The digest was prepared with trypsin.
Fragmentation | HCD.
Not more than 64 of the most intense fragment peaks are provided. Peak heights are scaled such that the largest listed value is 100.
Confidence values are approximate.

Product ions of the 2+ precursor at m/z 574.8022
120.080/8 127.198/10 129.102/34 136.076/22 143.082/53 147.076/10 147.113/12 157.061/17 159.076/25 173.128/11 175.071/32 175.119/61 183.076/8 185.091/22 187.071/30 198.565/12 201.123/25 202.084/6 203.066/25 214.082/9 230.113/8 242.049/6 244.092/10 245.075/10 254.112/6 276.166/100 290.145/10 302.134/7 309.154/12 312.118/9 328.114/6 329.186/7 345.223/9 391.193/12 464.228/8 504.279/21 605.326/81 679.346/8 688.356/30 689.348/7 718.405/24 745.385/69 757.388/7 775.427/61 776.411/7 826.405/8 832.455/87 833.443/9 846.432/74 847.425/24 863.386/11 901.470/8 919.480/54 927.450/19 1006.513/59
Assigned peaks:
  175.119 y1
  276.166 y2
  391.193 y3
  504.279 y4
  605.326 y5
  718.405 y6
  775.427 y7
  832.455 y8
  919.480 y9
  1006.513 y10
  143.082 b2
  230.113 b3
  901.470 y9-H2O
  147.076 internal SS-CO
  157.061 internal SS-H2O
  159.076 internal AS
  175.071 internal SS
  202.084 internal SGG
Call: AASSGGLTLDTR (99%)
Modified residues: none
Molecular formula: C46H81N15O19
Calculated mass: 1147.5833 Da
Precursor error: +5.7 ppm
Intensity explained: 54%
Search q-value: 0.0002
Neutral mass: 1147.590 Da
Order not fixed by the main ion series: none